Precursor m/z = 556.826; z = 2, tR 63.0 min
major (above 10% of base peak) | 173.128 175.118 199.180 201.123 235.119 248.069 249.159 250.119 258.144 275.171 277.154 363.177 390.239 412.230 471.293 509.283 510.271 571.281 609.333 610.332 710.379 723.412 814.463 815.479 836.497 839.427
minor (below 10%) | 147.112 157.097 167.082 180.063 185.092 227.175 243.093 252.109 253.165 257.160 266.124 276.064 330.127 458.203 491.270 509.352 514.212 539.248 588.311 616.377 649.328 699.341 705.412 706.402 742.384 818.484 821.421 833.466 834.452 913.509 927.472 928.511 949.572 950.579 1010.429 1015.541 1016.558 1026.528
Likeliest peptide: YLLLTPHQK, probability 0.99
Modifications: none; Bonds covered: 8 of 8; Species: Bdellovibrio bacteriovorus; Neutral mass: 1111.637 Da; Order not shown by the fragments: none
Fragment ions:
y(1)	147.112
y(2)	275.171
y(3)	412.230
y(4)	509.283
y(5)	610.332
y(6)	723.412
y(7)	836.497
y(8)	949.572
b(2)	277.154
b(3)	390.239
y(2)-H2O	257.160
y(2)-NH3	258.144
y(4)-H2O	491.270
y(7)-H2O	818.484
a(2)	249.159
internal LL-CO	199.180
internal LL	227.175
internal PH	235.119
internal HQ	266.124
internal PHQ	363.177
y(8) isotope	950.579

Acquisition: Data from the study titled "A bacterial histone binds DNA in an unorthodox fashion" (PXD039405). The sample: organism: Bdellovibrio bacteriovorus; material: cells; extract: whole cell extract; method: Q Exactive, HCD, 120 min gradient. Protease: trypsin. Fragmentation used: HCD.